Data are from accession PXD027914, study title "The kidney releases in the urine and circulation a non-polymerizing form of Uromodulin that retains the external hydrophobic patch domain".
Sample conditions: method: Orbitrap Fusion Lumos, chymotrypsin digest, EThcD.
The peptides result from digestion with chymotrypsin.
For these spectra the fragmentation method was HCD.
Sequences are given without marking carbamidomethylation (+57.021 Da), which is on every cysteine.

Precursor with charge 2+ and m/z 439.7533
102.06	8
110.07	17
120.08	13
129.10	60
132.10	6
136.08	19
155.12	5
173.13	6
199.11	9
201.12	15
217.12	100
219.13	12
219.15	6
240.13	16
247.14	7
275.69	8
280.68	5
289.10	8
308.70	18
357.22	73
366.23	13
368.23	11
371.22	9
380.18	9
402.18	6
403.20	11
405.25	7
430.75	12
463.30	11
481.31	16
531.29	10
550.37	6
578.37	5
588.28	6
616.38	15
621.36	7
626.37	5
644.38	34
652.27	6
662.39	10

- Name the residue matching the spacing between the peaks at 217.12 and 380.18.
  Observed difference: 163.06. Matching residue: tyrosine (Y). Residue mass: 163.06.

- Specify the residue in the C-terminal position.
  Threonine, written T.

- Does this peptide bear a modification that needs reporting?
  No modifications to list.

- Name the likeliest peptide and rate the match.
  - EKKIYPT, probability 0.95

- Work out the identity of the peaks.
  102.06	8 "a1"
110.07	17 "unassigned"
120.08	13 "unassigned"
129.10	60 "unassigned"
132.10	6 "unassigned"
136.08	19 "imm(Y)"
155.12	5 "unassigned"
173.13	6 "unassigned"
199.11	9 "y2-18"
201.12	15 "unassigned"
217.12	100 "y2"
219.13	12 "unassigned"
219.15	6 "unassigned"
240.13	16 "b2-18"
247.14	7 "unassigned"
275.69	8 "unassigned"
280.68	5 "unassigned"
289.10	8 "unassigned"
308.70	18 "unassigned"
357.22	73 "unassigned"
366.23	13 "y6-18^2"
368.23	11 "b3-18"
371.22	9 "b6-18^2"
380.18	9 "y3"
402.18	6 "unassigned"
403.20	11 "unassigned"
405.25	7 "internal-KIY"
430.75	12 "p-18^2"
463.30	11 "unassigned"
481.31	16 "b4-18"
531.29	10 "unassigned"
550.37	6 "unassigned"
578.37	5 "unassigned"
588.28	6 "unassigned"
616.38	15 "unassigned"
621.36	7 "y5"
626.37	5 "unassigned"
644.38	34 "b5-18"
652.27	6 "unassigned"
662.39	10 "b5"